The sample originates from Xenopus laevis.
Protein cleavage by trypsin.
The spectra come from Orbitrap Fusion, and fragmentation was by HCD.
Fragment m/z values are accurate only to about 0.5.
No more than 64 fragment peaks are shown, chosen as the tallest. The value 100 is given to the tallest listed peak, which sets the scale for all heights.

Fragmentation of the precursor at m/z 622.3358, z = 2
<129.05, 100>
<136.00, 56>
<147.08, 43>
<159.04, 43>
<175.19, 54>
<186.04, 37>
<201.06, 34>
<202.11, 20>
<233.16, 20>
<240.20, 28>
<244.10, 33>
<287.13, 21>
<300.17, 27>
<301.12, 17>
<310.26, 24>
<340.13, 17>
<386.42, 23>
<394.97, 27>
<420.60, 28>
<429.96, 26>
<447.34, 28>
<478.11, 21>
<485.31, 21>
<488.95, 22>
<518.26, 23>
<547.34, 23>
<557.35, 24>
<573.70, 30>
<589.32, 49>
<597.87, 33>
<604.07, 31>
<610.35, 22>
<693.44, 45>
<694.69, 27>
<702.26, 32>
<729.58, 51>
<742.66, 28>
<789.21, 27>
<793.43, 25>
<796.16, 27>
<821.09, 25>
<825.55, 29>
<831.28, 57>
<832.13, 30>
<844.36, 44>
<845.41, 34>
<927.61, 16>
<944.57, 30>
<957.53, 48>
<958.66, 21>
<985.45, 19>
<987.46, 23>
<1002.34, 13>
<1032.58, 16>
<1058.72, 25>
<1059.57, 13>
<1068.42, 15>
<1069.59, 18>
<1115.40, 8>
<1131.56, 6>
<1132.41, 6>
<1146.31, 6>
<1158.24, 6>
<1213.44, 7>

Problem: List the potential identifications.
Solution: NANIEIALTER (confidence 0.99)

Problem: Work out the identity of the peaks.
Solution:
* 175.19 = y1
* 186.04 = b2
* 287.13 = y2-NH3
* 300.17 = b3
* 518.26 = y4
* 589.32 = y5
* 702.26 = y6
* 831.28 = y7
* 832.13 = y7 isotope
* 944.57 = y8
* 1058.72 = y9
* 1059.57 = y9 isotope
* 1069.59 = b10

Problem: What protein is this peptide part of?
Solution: DNA polymerase alpha catalytic subunit (pola1, Q9DE46), residues 606 to 616 (not unique: other genes encoding it, 6).

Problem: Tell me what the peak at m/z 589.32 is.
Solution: At m/z 589.32: y5, corresponding to the last 5 residues (ALTER), charge 1+.